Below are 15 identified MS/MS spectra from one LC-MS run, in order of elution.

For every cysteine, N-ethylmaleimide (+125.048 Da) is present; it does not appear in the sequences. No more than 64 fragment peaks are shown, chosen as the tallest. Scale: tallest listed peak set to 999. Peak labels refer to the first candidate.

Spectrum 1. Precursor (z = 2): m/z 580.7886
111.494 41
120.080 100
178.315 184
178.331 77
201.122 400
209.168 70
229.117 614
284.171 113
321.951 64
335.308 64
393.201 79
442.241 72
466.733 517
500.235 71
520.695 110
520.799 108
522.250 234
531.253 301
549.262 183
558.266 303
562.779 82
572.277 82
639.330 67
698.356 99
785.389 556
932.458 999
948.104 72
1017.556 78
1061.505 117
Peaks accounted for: y2 (284.171), y4 (442.241), y6 (698.356), y7 (785.389), y7²⁺ (393.201), y8 (932.458), y8²⁺ (466.733), y9 (1061.505), y9²⁺ (531.253), b2 (229.117), y9-H2O²⁺ (522.250), a2 (201.122), precursor-NH3²⁺ (572.277), F immonium (120.080)
Peptide: VEFSQQSAHK
ID confidence: 0.99
Other contenders: none
Theoretical neutral mass: 1159.5622 Da
Bonds covered: 6 of 9
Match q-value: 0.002

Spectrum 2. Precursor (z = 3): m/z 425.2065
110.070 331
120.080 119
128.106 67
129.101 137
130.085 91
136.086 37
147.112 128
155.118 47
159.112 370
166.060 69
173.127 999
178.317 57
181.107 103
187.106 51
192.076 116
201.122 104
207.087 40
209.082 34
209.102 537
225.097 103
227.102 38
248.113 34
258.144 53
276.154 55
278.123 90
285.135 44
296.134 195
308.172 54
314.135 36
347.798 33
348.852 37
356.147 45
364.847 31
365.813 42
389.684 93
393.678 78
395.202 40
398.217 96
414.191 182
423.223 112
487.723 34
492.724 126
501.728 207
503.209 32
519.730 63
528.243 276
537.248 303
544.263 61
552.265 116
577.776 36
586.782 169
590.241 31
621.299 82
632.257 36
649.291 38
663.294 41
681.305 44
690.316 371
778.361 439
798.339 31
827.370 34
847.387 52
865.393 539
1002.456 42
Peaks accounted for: y1 (147.112), y2 (276.154), y3 (423.223), y4 (552.265), y5 (681.305), y6 (778.361), y6²⁺ (389.684), y7 (865.393), y8 (1002.456), y8²⁺ (501.728), y9²⁺ (537.248), y10²⁺ (586.782), b2 (201.122), y1-H2O (129.101), y1-NH3 (130.085), y2-H2O (258.144), y5-H2O (663.294), y7-H2O (847.387), y8-H2O²⁺ (492.724), y9-H2O²⁺ (528.243), y10-H2O²⁺ (577.776), a2 (173.127), int AH-CO (181.107), int HS-H2O (207.087), int AH (209.102), int HS (225.097), int PE (227.102), int AHS-H2O (278.123), int AHS (296.134), int VAH (308.172), int SPE (314.135), int PEE (356.147), int VAHS (395.202), int PEEF (503.209), int PEEFE (632.257), H immonium (110.070), F immonium (120.080)
Peptide: TVAHSPEEFEK
ID confidence: 0.99
Other contenders: none
Theoretical neutral mass: 1272.5986 Da
Bonds covered: 10 of 10
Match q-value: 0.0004

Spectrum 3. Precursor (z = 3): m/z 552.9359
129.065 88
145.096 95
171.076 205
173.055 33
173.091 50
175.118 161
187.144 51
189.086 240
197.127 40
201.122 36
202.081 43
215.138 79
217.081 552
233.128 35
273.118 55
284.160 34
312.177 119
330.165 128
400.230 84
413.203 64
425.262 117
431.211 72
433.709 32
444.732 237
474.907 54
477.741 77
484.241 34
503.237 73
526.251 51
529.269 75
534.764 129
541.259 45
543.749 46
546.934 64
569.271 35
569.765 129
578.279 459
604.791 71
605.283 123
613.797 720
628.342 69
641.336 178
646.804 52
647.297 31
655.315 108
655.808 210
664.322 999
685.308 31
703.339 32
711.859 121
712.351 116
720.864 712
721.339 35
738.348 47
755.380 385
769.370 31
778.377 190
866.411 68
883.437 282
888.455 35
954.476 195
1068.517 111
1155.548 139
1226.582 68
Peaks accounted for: y1 (175.118), y2 (312.177), y3 (425.262), y5 (641.336), y6 (755.380), y7 (883.437), y8 (954.476), y8²⁺ (477.741), y9 (1068.517), y9²⁺ (534.764), y10 (1155.548), y10²⁺ (578.279), y11 (1226.582), y11²⁺ (613.797), y12²⁺ (664.322), y13²⁺ (720.864), y14²⁺ (778.377), b2 (217.081), b3 (330.165), b4 (431.211), y6-NH3 (738.348), y7-NH3 (866.411), y7-NH3²⁺ (433.709), y9-NH3²⁺ (526.251), y10-H2O²⁺ (569.271), y10-NH3²⁺ (569.765), y11-H2O²⁺ (604.791), y11-NH3²⁺ (605.283), y12-H2O²⁺ (655.315), y12-NH3²⁺ (655.808), y13-H2O²⁺ (711.859), y13-NH3²⁺ (712.351), y14-H2O²⁺ (769.370), b4-H2O (413.203), b5-H2O (484.241), b7-H2O (685.308), a2 (189.086), precursor-H2O³⁺ (546.934), int TA-CO (145.096), int TA (173.091), int LT-CO (187.144), int LT-H2O (197.127), int SN (202.081), int LT (215.138), int ASN (273.118)
Peptide: TDLTASNAQNSELHR
ID confidence: 0.99
Other contenders: none
Theoretical neutral mass: 1655.7863 Da
Bonds covered: 13 of 14
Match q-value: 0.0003
Likely interfering peptide: ESPYVEPAGR/2 at m/z 552.77, with y4 (400.230), y5 (529.269), y6 (628.342), y8 (888.455)

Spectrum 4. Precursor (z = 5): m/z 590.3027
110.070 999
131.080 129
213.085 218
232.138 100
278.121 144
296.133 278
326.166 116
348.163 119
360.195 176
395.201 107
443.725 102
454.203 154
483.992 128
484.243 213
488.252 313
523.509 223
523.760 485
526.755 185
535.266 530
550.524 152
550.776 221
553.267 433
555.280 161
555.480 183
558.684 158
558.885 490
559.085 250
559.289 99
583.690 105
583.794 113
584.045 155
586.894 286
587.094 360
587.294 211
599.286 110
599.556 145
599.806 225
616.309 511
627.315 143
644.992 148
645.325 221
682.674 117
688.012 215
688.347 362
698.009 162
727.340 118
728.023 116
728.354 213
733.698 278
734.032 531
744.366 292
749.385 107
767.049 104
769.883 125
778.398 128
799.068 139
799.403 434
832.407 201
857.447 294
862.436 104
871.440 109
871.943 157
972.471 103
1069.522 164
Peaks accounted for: y2 (232.138), y3 (360.195), y4 (488.252), y5 (616.309), y6 (744.366), y7 (857.447), y8 (972.471), y9 (1069.522), y9²⁺ (535.266), y17³⁺ (644.992), y18³⁺ (688.012), y19³⁺ (733.698), y21³⁺ (799.068), y25⁵⁺ (558.684), b3 (296.133), b5 (454.203), b6 (553.267), b8 (749.385), b9²⁺ (443.725), b17²⁺ (871.440), y5-NH3 (599.286), y6-NH3 (727.340), y9-NH3²⁺ (526.755), b3-H2O (278.121), b17-H2O²⁺ (862.436), a2 (131.080), precursor-NH3⁵⁺ (586.894), int PD (213.085), int PDL (326.166), int HSAV (395.201), H immonium (110.070), y25⁵⁺ iso1 (558.885), y25⁵⁺ iso2 (559.085), y25⁵⁺ iso3 (559.289), precursor-NH3⁵⁺ iso1 (587.094), precursor-NH3⁵⁺ iso2 (587.294), y17³⁺ iso1 (645.325), y18³⁺ iso1 (688.347), y19³⁺ iso1 (734.032), b17²⁺ iso1 (871.943)
Peptide: SAHSAVPVHEVVRPTSSHPDLQQQQGR
ID confidence: 0.99
Other contenders: none
Theoretical neutral mass: 2946.4809 Da
Bonds covered: 16 of 26
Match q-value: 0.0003

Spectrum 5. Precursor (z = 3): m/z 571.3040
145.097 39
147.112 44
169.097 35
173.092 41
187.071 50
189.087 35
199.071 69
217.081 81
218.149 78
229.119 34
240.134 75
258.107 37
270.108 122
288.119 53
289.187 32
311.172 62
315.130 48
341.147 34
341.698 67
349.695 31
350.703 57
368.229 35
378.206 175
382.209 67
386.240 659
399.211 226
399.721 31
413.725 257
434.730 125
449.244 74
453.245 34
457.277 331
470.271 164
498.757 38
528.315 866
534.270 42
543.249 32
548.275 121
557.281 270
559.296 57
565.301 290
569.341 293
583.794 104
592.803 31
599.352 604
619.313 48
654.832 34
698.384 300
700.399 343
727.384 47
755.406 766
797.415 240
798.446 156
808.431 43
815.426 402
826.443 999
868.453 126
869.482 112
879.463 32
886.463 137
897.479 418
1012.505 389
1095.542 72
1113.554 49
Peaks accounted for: y1 (147.112), y2 (218.149), y3 (289.187), y3²⁺ (145.097), y4 (386.240), y5 (457.277), y6 (528.315), y7 (599.352), y8 (700.399), y8²⁺ (350.703), y9 (815.426), y10 (886.463), b4 (470.271), b5 (569.341), b6 (698.384), b6²⁺ (349.695), b7 (755.406), b7²⁺ (378.206), b8 (826.443), b8²⁺ (413.725), b9 (897.479), b9²⁺ (449.244), b10 (1012.505), b11 (1113.554), b11²⁺ (557.281), b12²⁺ (592.803), y4-H2O (368.229), y8-H2O²⁺ (341.698), y9-H2O (797.415), y9-H2O²⁺ (399.211), y10-H2O (868.453), y10-H2O²⁺ (434.730), y12-H2O²⁺ (498.757), b4-NH3 (453.245), b8-H2O (808.431), b9-H2O (879.463), b11-H2O (1095.542), b11-H2O²⁺ (548.275), b12-H2O²⁺ (583.794), b13-H2O²⁺ (619.313), b14-H2O²⁺ (654.832), a8 (798.446), a9 (869.482), precursor-H2O³⁺ (565.301), int AP (169.097), int TA (173.092), int EG (187.071), int DT-CO (189.087), int DT-H2O (199.071), int DT (217.081), int VE (229.119), int AAP (240.134), int EGA (258.107), int ADT-H2O (270.108), int ADT (288.119), int AAAP (311.172), int GAAD (315.130)
Peptide: DRVVVEGAADTAAAPAAK
ID confidence: 0.99
Other contenders: none
Theoretical neutral mass: 1710.8901 Da
Bonds covered: 14 of 17
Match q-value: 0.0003

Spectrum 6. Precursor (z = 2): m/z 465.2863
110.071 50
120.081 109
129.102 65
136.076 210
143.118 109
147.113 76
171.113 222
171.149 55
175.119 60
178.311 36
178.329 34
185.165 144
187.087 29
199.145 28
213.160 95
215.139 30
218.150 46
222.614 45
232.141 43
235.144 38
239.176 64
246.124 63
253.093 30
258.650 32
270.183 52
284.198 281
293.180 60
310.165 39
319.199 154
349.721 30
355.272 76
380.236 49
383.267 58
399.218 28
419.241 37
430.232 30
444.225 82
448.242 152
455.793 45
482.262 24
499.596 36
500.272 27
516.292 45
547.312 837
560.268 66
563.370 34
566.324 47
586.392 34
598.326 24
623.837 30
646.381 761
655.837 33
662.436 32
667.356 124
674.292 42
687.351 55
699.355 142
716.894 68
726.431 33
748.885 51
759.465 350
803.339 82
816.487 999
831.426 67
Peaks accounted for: y1 (147.113), y2 (218.150), y3 (319.199), y4 (448.242), y5 (547.312), y6 (646.381), y7 (759.465), y7²⁺ (380.236), y8 (816.487), b2 (171.113), b3 (284.198), b4 (383.267), y1-H2O (129.102), y4-H2O (430.232), a2 (143.118), a4 (355.272), int VV-CO (171.149), int LV-CO (185.165), int VV (199.145), int LV (213.160), int GLV (270.183)
Peptide: LGLVVETAK
ID confidence: 0.99
Other contenders: none
Theoretical neutral mass: 928.5593 Da
Bonds covered: 8 of 8
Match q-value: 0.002

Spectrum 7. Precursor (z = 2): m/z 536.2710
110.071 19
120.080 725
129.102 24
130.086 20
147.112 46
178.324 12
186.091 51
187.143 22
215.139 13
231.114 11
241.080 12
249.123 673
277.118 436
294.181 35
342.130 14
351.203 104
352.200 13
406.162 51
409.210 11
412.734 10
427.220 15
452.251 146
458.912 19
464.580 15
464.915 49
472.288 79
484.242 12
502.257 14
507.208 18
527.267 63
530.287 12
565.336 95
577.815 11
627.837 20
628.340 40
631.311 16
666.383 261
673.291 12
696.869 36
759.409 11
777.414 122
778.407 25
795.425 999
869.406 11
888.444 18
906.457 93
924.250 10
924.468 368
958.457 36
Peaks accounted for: y1 (147.112), y2 (294.181), y3 (351.203), y4 (452.251), y5 (565.336), y6 (666.383), y7 (795.425), y8 (924.468), b2 (277.118), b3 (406.162), b4 (507.208), y1-H2O (129.102), y1-NH3 (130.086), y7-H2O (777.414), y8-H2O (906.457), a2 (249.123), precursor-H2O²⁺ (527.267), int TL-CO (187.143), int TL (215.139), F immonium (120.080)
Peptide: FEETLTGFK
ID confidence: 0.99
Other contenders: none
Theoretical neutral mass: 1070.5284 Da
Bonds covered: 8 of 8
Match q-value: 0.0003

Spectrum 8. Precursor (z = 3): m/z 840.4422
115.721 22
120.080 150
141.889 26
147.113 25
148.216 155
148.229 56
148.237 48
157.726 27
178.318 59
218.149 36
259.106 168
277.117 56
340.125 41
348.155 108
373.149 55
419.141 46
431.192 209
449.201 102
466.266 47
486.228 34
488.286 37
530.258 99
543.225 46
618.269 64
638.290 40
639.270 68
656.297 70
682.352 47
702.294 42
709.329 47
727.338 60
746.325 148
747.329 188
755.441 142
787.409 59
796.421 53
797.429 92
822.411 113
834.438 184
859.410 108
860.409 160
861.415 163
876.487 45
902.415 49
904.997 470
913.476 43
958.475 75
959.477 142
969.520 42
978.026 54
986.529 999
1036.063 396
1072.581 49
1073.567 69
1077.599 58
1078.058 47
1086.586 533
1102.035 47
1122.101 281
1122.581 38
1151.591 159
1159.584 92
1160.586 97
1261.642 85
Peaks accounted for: y1 (147.113), y2 (218.149), y15²⁺ (876.487), y16²⁺ (904.997), y17²⁺ (986.529), y18²⁺ (1036.063), y19²⁺ (1086.586), y20²⁺ (1122.101), y21³⁺ (797.429), b2 (277.117), b3 (348.155), b4 (449.201), b20²⁺ (1151.591), y17-NH3²⁺ (978.026), b2-H2O (259.106), b4-H2O (431.192), b5-H2O (530.258), precursor-H2O³⁺ (834.438), F immonium (120.080)
Peptide: (ac)-SFATVYGFEGNPRTRVQHIVAK
ID confidence: 0.90
Other contenders: none
Theoretical neutral mass: 2518.3081 Da
Bonds covered: 9 of 21
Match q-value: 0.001

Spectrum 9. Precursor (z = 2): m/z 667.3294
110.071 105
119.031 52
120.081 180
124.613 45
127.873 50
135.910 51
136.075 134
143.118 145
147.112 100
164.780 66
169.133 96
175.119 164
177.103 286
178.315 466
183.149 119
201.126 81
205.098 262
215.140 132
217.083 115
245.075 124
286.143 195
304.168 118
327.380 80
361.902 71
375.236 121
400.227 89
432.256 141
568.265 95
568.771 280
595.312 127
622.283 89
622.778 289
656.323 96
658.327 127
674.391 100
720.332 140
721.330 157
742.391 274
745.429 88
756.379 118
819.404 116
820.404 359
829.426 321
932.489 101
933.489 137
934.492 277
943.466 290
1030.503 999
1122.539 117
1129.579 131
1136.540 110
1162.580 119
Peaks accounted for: y1 (175.119), y4 (432.256), y5 (595.312), y6 (742.391), y7 (829.426), y8 (943.466), y9 (1030.503), y10 (1129.579), b2 (205.098), b3 (304.168), b7-H2O (721.330), a2 (177.103), precursor-H2O²⁺ (658.327), F immonium (120.081), Y immonium (136.075)
Peptide: GFVSNSFYSGLR
ID confidence: 0.99
Other contenders: none
Theoretical neutral mass: 1332.6463 Da
Bonds covered: 8 of 11
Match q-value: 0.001

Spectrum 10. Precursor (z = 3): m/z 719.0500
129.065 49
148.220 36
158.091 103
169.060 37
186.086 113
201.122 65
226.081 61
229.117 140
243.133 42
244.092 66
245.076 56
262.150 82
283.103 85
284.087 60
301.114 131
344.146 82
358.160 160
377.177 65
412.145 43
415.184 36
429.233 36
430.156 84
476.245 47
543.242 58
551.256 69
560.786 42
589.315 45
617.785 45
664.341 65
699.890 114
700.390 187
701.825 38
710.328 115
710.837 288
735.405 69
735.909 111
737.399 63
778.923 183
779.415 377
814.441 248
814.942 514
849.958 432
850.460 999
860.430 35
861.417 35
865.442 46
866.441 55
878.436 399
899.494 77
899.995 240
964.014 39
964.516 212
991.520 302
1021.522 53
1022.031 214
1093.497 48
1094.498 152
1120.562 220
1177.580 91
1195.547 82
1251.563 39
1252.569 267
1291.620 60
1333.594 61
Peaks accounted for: y12²⁺ (699.890), y13²⁺ (735.405), y14²⁺ (778.923), y15²⁺ (814.441), y16²⁺ (849.958), y17²⁺ (899.494), y18²⁺ (964.014), y19²⁺ (1021.522), b2 (229.117), b3 (358.160), y1-NH3 (158.091), a2 (201.122), y12²⁺ iso1 (700.390), y13²⁺ iso1 (735.909)
Peptide: IDEVAASAPALEEQVTSLRR
ID confidence: 0.90
Other contenders: none
Theoretical neutral mass: 2154.1281 Da
Bonds covered: 8 of 19
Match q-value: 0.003
Likely interfering peptide: NAGTCEFLVDSR/2 at m/z 718.83, with b2 (186.086), y2 (262.150), y3 (377.177), y4 (476.245), y7 (865.442), y8 (1093.497), y10 (1251.563)

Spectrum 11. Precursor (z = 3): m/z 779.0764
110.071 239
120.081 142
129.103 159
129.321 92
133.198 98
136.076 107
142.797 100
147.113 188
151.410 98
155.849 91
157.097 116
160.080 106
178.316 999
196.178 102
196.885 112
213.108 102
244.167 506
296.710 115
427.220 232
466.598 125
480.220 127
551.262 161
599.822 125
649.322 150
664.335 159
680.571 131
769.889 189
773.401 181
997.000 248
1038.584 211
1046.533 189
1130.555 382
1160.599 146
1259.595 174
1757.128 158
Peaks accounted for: y1 (147.113), y2 (244.167), y9 (1038.584), b11²⁺ (649.322), b17²⁺ (997.000), b18²⁺ (1046.533), y1-H2O (129.103), precursor-NH3³⁺ (773.401), H immonium (110.071), F immonium (120.081)
Peptide: KLDEDFTPTLHPVQLEEVPK
ID confidence: 0.90
Other contenders: none
Theoretical neutral mass: 2334.2107 Da
Bonds covered: 4 of 19
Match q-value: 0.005

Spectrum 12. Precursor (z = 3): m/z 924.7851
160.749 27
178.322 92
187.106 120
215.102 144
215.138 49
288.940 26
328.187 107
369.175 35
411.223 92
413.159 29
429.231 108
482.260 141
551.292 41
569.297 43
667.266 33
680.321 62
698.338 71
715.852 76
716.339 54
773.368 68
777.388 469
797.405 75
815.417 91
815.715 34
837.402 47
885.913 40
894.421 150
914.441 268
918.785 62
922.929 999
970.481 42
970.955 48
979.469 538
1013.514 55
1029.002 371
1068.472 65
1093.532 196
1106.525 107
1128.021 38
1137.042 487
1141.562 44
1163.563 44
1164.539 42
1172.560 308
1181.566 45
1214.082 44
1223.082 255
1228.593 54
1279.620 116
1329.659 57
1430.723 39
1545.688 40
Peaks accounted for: y4 (551.292), y6 (777.388), y7 (914.441), y8 (1013.514), y9 (1141.562), y10 (1228.593), y11 (1329.659), y12²⁺ (715.852), y13²⁺ (773.368), y14²⁺ (837.402), y15²⁺ (894.421), y16²⁺ (922.929), y17²⁺ (979.469), y18²⁺ (1029.002), y19²⁺ (1093.532), y20²⁺ (1137.042), y21²⁺ (1172.560), y22²⁺ (1223.082), y23²⁺ (1279.620), b2 (215.102), b3 (328.187), b4 (429.231), b7 (716.339), b8 (815.417), y15-NH3²⁺ (885.913), y17-NH3²⁺ (970.955), y20-H2O²⁺ (1128.021), y21-H2O²⁺ (1163.563), y22-H2O²⁺ (1214.082), b4-H2O (411.223), b5-H2O (482.260), b6-H2O (569.297), b7-H2O (698.338), b8-H2O (797.405), a2 (187.106), precursor-H2O³⁺ (918.785), int LT (215.138)
Peptide: DVLTASEVLGNQDTTSQVHPEQFTR
ID confidence: 0.99
Other contenders: none
Theoretical neutral mass: 2771.3362 Da
Bonds covered: 19 of 24
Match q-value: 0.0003

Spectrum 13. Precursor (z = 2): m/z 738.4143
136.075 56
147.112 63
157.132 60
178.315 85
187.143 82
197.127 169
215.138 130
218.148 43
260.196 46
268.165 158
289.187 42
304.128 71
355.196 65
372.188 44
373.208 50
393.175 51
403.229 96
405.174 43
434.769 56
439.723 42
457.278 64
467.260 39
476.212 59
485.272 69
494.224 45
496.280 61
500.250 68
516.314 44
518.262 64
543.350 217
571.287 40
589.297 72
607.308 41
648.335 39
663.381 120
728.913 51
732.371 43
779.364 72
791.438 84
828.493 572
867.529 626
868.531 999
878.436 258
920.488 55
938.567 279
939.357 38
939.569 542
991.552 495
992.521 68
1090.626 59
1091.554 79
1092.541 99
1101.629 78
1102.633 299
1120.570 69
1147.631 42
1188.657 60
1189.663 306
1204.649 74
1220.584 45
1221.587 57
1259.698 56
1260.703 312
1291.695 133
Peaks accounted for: y8 (828.493), y9 (991.552), y9²⁺ (496.280), y10 (1090.626), y11 (1147.631), y12 (1204.649), y13 (1291.695), b6 (485.272), b7 (648.335), y4-NH3 (457.278), b6-H2O (467.260), a2 (157.132), int PVSA (355.196), Y immonium (136.075)
Peptide: ALSGGVYPVSAVLSR
ID confidence: 0.90
Other contenders: none
Theoretical neutral mass: 1474.8144 Da
Bonds covered: 6 of 14
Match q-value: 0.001
Likely interfering peptide: LGEHNIDVLEGNEQFINAAK/3 at m/z 737.71, with y1 (147.112), y2 (218.148), y3 (289.187), y4 (403.229), y5 (516.314), y6 (663.381), b7 (779.364), y7 (791.438), b8 (878.436), y11 (1220.584)

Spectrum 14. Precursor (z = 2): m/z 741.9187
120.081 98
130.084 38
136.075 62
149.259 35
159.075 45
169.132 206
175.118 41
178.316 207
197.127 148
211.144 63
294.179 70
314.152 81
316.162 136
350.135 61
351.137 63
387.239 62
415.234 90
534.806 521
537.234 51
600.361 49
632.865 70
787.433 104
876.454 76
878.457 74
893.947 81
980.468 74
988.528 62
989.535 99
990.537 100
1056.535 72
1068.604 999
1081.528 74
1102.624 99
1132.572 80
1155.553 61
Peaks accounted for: y1 (175.118), y7 (787.433), y10 (1068.604), y10²⁺ (534.806), y12²⁺ (632.865), b3 (316.162), b4 (415.234), a4 (387.239), int PV-CO (169.132), int PV (197.127), int PVP (294.179), F immonium (120.081)
Peptide: FAPVPALSTPDLVR
ID confidence: 0.90
Other contenders: none
Theoretical neutral mass: 1481.8242 Da
Bonds covered: 5 of 13
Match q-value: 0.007

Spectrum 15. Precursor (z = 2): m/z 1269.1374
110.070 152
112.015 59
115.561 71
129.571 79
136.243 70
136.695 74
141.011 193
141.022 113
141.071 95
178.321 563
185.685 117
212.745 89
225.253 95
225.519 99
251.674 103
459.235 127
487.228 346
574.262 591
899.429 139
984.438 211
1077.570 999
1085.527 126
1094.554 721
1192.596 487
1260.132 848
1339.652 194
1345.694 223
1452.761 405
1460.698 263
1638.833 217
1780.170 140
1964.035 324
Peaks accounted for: y11 (1077.570), y12 (1192.596), y13 (1339.652), y14 (1452.761), y16 (1638.833), y19 (1964.035), y21²⁺ (1094.554), b4 (487.228), b5 (574.262), b8 (899.429), b10 (1085.527), b12 (1345.694), b13 (1460.698), a4 (459.235), precursor-H2O²⁺ (1260.132), H immonium (110.070)
Peptide: SYVHSPEVSVLFDGLSGVTGPYAR
ID confidence: 0.90
Other contenders: none
Theoretical neutral mass: 2536.2598 Da
Bonds covered: 8 of 23
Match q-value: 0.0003

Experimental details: Species listed for the study: Yarrowia lipolytica and Rhodotorula toruloides. Conditions of this sample: strain: IFO0880; material: cells; method: label-free data-dependent acquisition, Orbitrap Fusion Lumos. Enzymatic digestion was performed using trypsin. The method of fragmentation was HCD.